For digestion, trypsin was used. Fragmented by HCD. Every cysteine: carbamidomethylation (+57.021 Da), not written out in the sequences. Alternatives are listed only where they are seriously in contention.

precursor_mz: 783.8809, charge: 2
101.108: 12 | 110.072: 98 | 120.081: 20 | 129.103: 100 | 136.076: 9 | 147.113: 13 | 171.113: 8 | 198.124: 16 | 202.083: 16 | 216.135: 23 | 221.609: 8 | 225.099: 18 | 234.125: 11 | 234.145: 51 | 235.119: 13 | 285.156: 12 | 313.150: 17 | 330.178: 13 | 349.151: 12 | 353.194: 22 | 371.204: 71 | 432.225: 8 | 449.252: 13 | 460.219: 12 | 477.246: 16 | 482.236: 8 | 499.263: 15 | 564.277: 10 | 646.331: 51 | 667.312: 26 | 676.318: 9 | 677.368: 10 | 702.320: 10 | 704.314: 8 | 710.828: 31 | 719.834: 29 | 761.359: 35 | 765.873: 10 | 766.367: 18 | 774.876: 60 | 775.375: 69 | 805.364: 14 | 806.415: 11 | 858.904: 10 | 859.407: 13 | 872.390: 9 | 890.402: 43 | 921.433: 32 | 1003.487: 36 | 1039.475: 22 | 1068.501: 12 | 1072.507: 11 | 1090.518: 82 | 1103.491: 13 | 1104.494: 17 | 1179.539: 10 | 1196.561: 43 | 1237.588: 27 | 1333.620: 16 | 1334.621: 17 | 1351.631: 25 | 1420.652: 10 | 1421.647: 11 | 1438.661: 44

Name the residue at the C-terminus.
Lysine, K.

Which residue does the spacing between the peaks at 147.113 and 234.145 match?
The residue matching the gap of 87.032 is serine (S), residue mass 87.032.

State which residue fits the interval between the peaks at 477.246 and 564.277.
The spacing comes out at 87.031. That corresponds to serine (S), residue mass 87.032.

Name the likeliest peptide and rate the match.
  KSNFSLEDFQHSK (0.99)

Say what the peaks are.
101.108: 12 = a1 | 110.072: 98 = immonium H | 120.081: 20 = immonium F | 129.103: 100 = y1-H2O | 136.076: 9 = ? | 147.113: 13 = y1 | 171.113: 8 = ? | 198.124: 16 = b2-H2O | 202.083: 16 = int SN | 216.135: 23 = b2 | 221.609: 8 = ? | 225.099: 18 = int HS | 234.125: 11 = ? | 234.145: 51 = y2 | 235.119: 13 = ? | 285.156: 12 = ? | 313.150: 17 = b3-NH3 | 330.178: 13 = b3 | 349.151: 12 = int SNF | 353.194: 22 = y3-H2O | 371.204: 71 = y3 | 432.225: 8 = ? | 449.252: 13 = a4 | 460.219: 12 = b4-NH3 | 477.246: 16 = b4 | 482.236: 8 = y4-NH3 | 499.263: 15 = y4 | 564.277: 10 = b5 | 646.331: 51 = y5 | 667.312: 26 = b11++ | 676.318: 9 = y11++ | 677.368: 10 = b6 | 702.320: 10 = b12-NH3++ | 704.314: 8 = ? | 710.828: 31 = b12++ | 719.834: 29 = y12++ | 761.359: 35 = y6 | 765.873: 10 = ? | 766.367: 18 = ? | 774.876: 60 = prec-H2O++ | 775.375: 69 = prec-NH3++ | 805.364: 14 = ? | 806.415: 11 = ? | 858.904: 10 = ? | 859.407: 13 = ? | 872.390: 9 = y7-H2O | 890.402: 43 = y7 | 921.433: 32 = b8 | 1003.487: 36 = y8 | 1039.475: 22 = ? | 1068.501: 12 = b9 | 1072.507: 11 = y9-H2O | 1090.518: 82 = y9 | 1103.491: 13 = ? | 1104.494: 17 = ? | 1179.539: 10 = b10-NH3 | 1196.561: 43 = b10 | 1237.588: 27 = y10 | 1333.620: 16 = b11 | 1334.621: 17 = b11 isotope | 1351.631: 25 = y11 | 1420.652: 10 = b12 | 1421.647: 11 = y12-NH3 | 1438.661: 44 = y12